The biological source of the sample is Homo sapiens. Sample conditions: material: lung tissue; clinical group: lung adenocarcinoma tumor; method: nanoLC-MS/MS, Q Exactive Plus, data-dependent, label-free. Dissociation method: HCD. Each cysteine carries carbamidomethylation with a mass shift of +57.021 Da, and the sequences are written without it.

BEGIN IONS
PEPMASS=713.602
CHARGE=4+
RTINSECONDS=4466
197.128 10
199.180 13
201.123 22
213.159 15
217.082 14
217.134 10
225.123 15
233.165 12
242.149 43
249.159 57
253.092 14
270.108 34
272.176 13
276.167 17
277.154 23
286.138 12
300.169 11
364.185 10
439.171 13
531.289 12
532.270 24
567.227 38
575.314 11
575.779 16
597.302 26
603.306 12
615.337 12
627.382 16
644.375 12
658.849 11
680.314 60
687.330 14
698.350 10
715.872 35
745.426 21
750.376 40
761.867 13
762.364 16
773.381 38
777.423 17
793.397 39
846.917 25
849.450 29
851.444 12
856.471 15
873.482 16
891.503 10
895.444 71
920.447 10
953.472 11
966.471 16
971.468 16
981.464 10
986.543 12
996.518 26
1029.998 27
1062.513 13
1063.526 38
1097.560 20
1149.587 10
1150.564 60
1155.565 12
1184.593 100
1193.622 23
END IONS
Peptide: DHWQILPGDPFDNSSRPSQVVAETR - confident
Modifications: none
Matched intensity: 34%
Bond coverage: 14 of 24
Source protein: Elongation factor 2 (EEF2, P13639)
Protein's organism: Homo sapiens
Ion assignments: {"253.092": "b2", "270.108": "int PGD", "276.167": "y2", "439.171": "b3", "567.227": "b4", "575.314": "y5", "597.302": "y16+++", "615.337": "y11++", "658.849": "y12++", "680.314": "b5", "715.872": "y13++", "773.381": "y14++", "793.397": "b6", "846.917": "y15++", "895.444": "y16++", "981.464": "y18++", "1029.998": "y19++", "1062.513": "b9"}